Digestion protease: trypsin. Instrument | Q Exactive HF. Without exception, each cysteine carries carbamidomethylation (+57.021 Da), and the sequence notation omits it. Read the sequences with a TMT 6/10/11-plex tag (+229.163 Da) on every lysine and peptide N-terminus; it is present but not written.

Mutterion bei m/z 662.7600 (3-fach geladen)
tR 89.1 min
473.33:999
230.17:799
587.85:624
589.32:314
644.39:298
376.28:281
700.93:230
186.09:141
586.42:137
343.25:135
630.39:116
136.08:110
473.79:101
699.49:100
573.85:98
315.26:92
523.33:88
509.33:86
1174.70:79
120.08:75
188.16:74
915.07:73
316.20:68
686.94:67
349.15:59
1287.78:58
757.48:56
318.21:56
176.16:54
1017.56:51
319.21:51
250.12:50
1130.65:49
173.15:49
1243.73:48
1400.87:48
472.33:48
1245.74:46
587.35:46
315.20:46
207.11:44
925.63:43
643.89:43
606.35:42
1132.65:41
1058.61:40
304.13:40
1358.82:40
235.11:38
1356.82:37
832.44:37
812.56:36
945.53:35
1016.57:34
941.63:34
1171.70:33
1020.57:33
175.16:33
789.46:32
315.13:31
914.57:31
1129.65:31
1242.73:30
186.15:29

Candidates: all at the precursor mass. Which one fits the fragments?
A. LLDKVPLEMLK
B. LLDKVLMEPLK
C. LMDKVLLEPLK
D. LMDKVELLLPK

Answer: D (LMDKVELLLPK). b and y ions matched: 2 for A, 5 for B, 10 for C and 15 for D.

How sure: confident, 99%
Marked peaks: y2 at 473.33 | cleaved tag at 230.17 | b6²⁺ at 587.85 | b3 at 589.32 | b7²⁺ at 644.39 | y1 at 376.28 | b8²⁺ at 700.93 | y3 at 586.42 | b1 at 343.25 | b4²⁺ at 473.79 | a1 at 315.26 | b5²⁺ at 523.33 | b6 at 1174.70 | b7 at 1287.78 | b9²⁺ at 757.48 | b8 at 1400.87 | y6 at 941.63